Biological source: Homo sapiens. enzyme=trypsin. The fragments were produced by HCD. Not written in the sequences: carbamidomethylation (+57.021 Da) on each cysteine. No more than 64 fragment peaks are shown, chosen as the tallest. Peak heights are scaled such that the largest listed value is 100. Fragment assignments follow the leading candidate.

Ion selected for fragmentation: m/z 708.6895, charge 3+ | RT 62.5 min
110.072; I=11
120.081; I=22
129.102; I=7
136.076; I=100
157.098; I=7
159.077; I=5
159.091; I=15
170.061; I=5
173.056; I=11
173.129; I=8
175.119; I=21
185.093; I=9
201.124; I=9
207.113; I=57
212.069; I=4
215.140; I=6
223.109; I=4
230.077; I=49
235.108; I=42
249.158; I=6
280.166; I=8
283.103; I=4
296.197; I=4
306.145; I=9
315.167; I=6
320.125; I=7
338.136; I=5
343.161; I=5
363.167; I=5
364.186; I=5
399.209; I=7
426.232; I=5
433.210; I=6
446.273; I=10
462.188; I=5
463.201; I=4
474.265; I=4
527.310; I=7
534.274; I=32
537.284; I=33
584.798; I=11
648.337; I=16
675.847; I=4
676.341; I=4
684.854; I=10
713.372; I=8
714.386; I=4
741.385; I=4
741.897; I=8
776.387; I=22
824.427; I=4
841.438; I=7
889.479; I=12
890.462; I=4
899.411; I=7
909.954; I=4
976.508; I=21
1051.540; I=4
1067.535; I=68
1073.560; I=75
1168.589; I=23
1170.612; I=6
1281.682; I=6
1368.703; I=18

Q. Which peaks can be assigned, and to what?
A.
136.08 imm Y
1067.54 y8
207.11 a2
235.11 b2
534.27 y8(2+)
1168.59 y9
175.12 y1
1368.70 y11
159.09 imm W
584.80 y9(2+)
110.07 imm H
684.85 y11(2+)
201.12 int. LS
306.15 b3
173.13 int. LS-CO
713.37 y5
399.21 y3
320.13 int. SSY-H2O
841.44 y6
527.31 y4
1281.68 y10
215.14 int. LT
338.14 int. SSY
364.19 int. SYL
159.08 int. AS
909.95 y15(2+)
675.85 y11-H2O(2+)
676.34 y11-NH3(2+)
824.43 y6-NH3
741.39 y12(2+)

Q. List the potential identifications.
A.
1. YAASSYLSLTPEQWKSHR, 0.99

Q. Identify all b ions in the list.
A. b2 and b3.

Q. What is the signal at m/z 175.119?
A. m/z 175.119 is y1: the last residue (R), charge 1+.

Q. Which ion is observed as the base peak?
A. At m/z 136.076 the ion is imm Y, which denotes the immonium ion of tyrosine.